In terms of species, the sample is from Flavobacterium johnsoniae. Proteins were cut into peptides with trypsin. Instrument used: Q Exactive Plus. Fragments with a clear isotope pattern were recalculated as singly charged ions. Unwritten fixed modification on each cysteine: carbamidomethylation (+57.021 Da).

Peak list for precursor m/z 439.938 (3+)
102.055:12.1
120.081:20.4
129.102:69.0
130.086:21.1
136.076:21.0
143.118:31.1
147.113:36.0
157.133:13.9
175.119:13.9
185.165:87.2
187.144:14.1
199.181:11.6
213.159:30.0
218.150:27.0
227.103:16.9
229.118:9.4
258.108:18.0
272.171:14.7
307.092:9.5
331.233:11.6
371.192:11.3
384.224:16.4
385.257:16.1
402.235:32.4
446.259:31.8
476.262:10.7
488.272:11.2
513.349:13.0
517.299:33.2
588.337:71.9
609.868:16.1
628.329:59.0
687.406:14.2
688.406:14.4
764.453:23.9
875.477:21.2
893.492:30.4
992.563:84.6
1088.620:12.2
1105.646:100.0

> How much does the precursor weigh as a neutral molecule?
Subtract 1.00728 from the m/z and multiply the result by 3: 1316.792 Da.

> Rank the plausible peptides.
1. VLIVENHKLPR | very high

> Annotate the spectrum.
175.119	y1
272.171	y2
385.257	y3
513.349	y4
764.453	y6
893.492	y7
992.563	y8
1105.646	y9
609.868	y10++
213.159	b2
875.477	y7-H2O
488.272	y8-NH3++
1088.620	y9-NH3
185.165	a2
229.118	int VE
102.055	imm(E)